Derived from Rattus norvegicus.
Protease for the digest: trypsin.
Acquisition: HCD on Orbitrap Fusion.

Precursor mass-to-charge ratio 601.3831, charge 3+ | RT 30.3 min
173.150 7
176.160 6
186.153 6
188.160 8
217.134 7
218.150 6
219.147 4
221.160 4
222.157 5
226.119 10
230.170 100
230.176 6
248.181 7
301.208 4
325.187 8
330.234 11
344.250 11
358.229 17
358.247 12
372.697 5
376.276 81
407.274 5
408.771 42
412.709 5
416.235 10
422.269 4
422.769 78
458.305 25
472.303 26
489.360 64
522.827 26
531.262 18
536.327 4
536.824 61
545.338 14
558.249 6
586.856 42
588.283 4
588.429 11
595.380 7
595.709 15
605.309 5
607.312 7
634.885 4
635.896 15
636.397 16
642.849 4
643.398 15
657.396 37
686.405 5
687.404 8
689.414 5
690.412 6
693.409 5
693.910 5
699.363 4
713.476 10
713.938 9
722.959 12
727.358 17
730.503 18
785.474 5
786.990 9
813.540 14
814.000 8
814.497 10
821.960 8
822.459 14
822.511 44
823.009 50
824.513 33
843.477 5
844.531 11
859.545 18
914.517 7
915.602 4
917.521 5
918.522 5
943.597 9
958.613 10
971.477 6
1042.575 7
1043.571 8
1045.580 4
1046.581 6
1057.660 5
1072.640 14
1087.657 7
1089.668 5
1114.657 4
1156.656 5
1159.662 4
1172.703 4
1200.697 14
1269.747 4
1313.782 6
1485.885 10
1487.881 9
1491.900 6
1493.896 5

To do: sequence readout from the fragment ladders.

The precursor at m/z 601.3831 with charge 3+ has a neutral mass of 1801.127 Da.

y ions, from the C-terminus, starting at water plus a proton (19.018):
y1 376.276: +357.258 = K(+229.16)
y2 489.360: +113.084 = L/I
y4 730.503: +241.143 = perhaps L/I + Q (order unknown)
y5 859.545: +129.042 = E
y6 958.613: +99.068 = V
y7 1087.657: +129.044 = E
Remaining mass between the last y ion and MH+: 714.48 = perhaps K(+229.16) + Q, after taking off the terminal +229.16 (order unknown)

b series, read from the N-terminus, starting from a proton (1.007):
b1 358.229: +357.222 = Q with the terminal +229.16
b3 844.531: +486.302 = perhaps E + K(+229.16) (order unknown)
b4 943.597: +99.066 = V
b5 1072.640: +129.043 = E
b6 1200.697: +128.057 = Q
b7 1313.782: +113.085 = L/I
Last b ion to whole peptide (MH+, less water): 470.34 = perhaps K(+229.16) + L/I (order unknown)

Between the cleavages of b 358.229 and y 1087.657, by the precursor mass: 357.26 = K(+229.16)

matched_peptide = [TMT6plex]-QK[TMT6plex]EVEQLIK[TMT6plex]; calculated_mass = 1801.128 Da. Telling L from I takes more than these masses.

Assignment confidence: high
Peaks accounted for:
230.17: intact tag
330.23: a1
358.23: b1
358.25: b2^2
376.28: y1
422.77: b3^2
472.30: b4^2
489.36: y2
536.82: b5^2
595.38: p-H2O^3
595.71: p-NH3^3
657.40: b7^2
713.48: y4-NH3
713.94: b8^2
722.96: y8^2
730.50: y4
844.53: b3
859.55: y5
915.60: a4
943.60: b4
958.61: y6
1072.64: b5
1087.66: y7
1172.70: a6
1200.70: b6
1313.78: b7
Likely interfering peptide: [TMT6plex]-ADDGRPFPQVIK[TMT6plex] (3+), giving b2 416.24, b3 531.26, b4 588.28, y3 588.43, y5 813.54, y7 1057.66